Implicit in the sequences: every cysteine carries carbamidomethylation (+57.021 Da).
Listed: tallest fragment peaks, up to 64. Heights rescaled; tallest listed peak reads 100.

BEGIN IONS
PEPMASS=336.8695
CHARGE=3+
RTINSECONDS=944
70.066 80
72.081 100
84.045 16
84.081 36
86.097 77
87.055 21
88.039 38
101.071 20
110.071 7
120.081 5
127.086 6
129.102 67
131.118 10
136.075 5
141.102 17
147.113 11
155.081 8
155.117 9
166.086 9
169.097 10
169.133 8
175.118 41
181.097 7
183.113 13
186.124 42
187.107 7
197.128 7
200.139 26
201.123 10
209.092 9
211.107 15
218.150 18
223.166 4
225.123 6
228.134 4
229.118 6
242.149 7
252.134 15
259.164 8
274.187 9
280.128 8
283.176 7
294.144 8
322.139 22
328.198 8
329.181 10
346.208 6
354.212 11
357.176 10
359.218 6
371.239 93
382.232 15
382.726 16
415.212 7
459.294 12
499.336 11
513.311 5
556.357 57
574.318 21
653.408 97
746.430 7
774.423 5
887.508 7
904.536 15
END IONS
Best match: NLQPGKPVR, 99%
Modified residues: none | Elemental formula: C44H77N15O12 | Cleavages seen: 7 of 8 | Measured neutral mass: 1007.587 Da
Labelled peaks: immonium V at 72.08 | y6 at 653.41 | y3 at 371.24 | immonium P at 70.07 | immonium L/I at 86.10 | y5 at 556.36 | y3++ at 186.12 | y1 at 175.12 | immonium K-NH3 at 84.08 | a2 at 200.14 | a1 at 87.06 | immonium Q at 101.07 | y7-NH3++ at 382.73 | immonium Q-NH3 at 84.05 | b2-NH3 at 211.11 | y4 at 499.34 | y3-NH3 at 354.21 | y2 at 274.19 | int PV-CO at 169.13 | a3 at 328.20 | int PG at 155.08 | int PGK at 283.18 | int PV at 197.13 | int LQ at 242.15 | int PG-CO at 127.09 | b2 at 228.13

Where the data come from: The origin of the sample is Schistosoma mansoni. Recorded for this sample: material: male head; time: adult, 45 days after mouse infection; sex: male. Proteins were proteolysed with trypsin.